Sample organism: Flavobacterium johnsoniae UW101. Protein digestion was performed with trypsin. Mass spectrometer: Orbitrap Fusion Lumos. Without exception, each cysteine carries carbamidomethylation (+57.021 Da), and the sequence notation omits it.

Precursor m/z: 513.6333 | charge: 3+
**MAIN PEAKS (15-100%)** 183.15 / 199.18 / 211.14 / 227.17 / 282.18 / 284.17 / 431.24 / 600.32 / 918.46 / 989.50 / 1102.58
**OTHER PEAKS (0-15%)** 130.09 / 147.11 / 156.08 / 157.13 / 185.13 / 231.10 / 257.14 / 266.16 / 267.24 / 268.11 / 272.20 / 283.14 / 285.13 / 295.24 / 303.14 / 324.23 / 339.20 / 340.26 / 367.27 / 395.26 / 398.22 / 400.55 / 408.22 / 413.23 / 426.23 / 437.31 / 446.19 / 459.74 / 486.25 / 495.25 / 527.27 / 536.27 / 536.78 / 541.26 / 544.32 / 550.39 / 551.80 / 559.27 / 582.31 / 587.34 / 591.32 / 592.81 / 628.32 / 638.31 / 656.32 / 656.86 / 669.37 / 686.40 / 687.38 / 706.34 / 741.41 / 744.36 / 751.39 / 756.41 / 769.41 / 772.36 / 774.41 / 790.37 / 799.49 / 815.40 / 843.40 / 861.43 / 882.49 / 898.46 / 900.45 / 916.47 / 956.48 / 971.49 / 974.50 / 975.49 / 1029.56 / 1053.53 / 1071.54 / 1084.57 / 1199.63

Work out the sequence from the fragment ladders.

The precursor at m/z 513.6333, charge 3+, has a neutral mass of 1537.878 Da.

From the C-terminus, the y series, with water plus one proton (19.018) as its origin:
y1 147.11: +128.09 = K
y2 284.17: +137.06 = H
y3 431.24: +147.07 = F
y4 544.32: +113.08 = L/I
y5 687.38: +143.06 = E(+14.02)
y6 774.41: +87.03 = S
y7 861.43: +87.02 = S
y8 918.46: +57.03 = G
y9 989.50: +71.04 = A
y10 1102.58: +113.08 = L/I
y11 1199.63: +97.05 = P
The whole peptide (MH+) lies 339.26 above the last y ion, matching a gap, left open

In the b series, reading runs from the N-terminus and begins at a proton (1.007):
b2 227.17: +226.16 = perhaps L/I + L/I
b3 340.26: +113.09 = L/I
b4 437.31: +97.05 = P
b5 550.39: +113.08 = L/I

That gives <226.16>LPLAGSSE(+14.02)LFHK; these steps do not settle the rest. L = Leu or Ile.

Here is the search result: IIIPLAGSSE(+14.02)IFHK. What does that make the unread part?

The gap of 226.16 is II, calculated 226.168.
The whole peptide comes to 1537.887 Da, against 1537.878 measured.

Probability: 90%
Annotated peaks:
y1	147.11
y2	284.17
y3	431.24
y4	544.32
y5	687.38
y6	774.41
y7	861.43
y8	918.46
y8++	459.74
y9	989.50
y9++	495.25
y10	1102.58
y10++	551.80
y11	1199.63
y11++	600.32
y11+++	400.55
y12++	656.86
b2	227.17
b3	340.26
b4	437.31
b5	550.39
y1-NH3	130.09
y2-H2O	266.16
y3-H2O	413.23
y5-H2O	669.37
y6-H2O	756.41
y8-H2O	900.45
y9-H2O	971.49
y9-H2O++	486.25
y10-H2O	1084.57
y11-H2O++	591.32
a2	199.18
internal LA-CO	157.13
internal IP-CO	183.15
internal LA	185.13
internal IP	211.14
internal SE(+14.02)	231.10
internal FH-CO	257.14
internal PLA	282.18
internal FH	285.13
internal IIP	324.23
internal PLAG	339.20
internal IPLA	395.26
internal IFH	398.22
internal PLAGS	426.23